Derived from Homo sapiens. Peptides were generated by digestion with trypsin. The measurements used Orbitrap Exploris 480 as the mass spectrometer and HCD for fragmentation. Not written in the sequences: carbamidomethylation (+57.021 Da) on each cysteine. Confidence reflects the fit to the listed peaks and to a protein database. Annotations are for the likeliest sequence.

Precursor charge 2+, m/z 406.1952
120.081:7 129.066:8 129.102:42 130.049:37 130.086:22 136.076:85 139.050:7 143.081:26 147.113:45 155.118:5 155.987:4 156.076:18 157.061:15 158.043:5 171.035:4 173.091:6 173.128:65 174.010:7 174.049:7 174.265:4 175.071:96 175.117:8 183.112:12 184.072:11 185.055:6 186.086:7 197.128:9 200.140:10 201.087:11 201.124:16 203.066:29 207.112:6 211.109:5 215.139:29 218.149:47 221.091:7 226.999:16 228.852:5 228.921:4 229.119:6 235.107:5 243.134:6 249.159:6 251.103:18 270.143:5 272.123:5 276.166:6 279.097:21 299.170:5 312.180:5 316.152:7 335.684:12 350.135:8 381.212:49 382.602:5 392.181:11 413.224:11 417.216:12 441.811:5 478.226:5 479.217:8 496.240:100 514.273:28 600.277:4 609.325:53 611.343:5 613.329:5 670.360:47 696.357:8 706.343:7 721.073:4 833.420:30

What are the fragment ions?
[(129.102, "y1-H2O"), (130.086, "y1-NH3"), (136.076, "imm. Y"), (147.113, "y1"), (175.071, "a2"), (185.055, "b2-H2O"), (200.140, "y2-H2O"), (201.124, "y2-NH3"), (203.066, "b2"), (207.112, "int(YA-CO)"), (218.149, "y2"), (229.119, "int(LD)"), (235.107, "int(YA)"), (251.103, "int(DY-CO)"), (279.097, "int(DY)"), (316.152, "b3"), (350.135, "int(DYA)"), (381.212, "y3"), (392.181, "int(LDY)"), (478.226, "y4-H2O"), (479.217, "y4-NH3"), (496.240, "y4"), (609.325, "y5"), (696.357, "y6")]

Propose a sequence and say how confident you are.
{"DSLDYAK": "near certain"}